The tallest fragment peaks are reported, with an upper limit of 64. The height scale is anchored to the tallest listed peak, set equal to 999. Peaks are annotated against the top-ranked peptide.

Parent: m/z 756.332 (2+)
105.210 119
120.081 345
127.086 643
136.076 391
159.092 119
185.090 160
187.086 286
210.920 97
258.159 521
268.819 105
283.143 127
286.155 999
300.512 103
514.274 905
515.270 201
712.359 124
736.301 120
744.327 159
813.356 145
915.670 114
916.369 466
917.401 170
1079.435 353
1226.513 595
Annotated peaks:
y4 514.27
y6 744.33
y8 916.37
y9 1079.44
y10 1226.51
b2 286.16
a2 258.16
F immonium 120.08
Y immonium 136.08
W immonium 159.09
Putative peptide: VWFYGDDDPNQR
Probability correct: 90%
Modified residues: none
Calculated mass: 1510.6477 Da
Intensity explained: 66%
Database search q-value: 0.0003
Protein match: Peptidase M16C associated domain-containing protein (LOC112282483, A0A2K1KI97)
Measured neutral mass: 1510.649 Da

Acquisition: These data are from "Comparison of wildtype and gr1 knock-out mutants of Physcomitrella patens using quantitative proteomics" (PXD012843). Organism: Physcomitrium patens. Conditions of this sample: material: protonema; treatment: high light; time: 1 h; mixed genotypes: wild type background (plastid roGFP2 sensor line) and gr1 knockout. Enzyme used for proteolysis: trypsin. Instrument and fragmentation method: Q Exactive, HCD.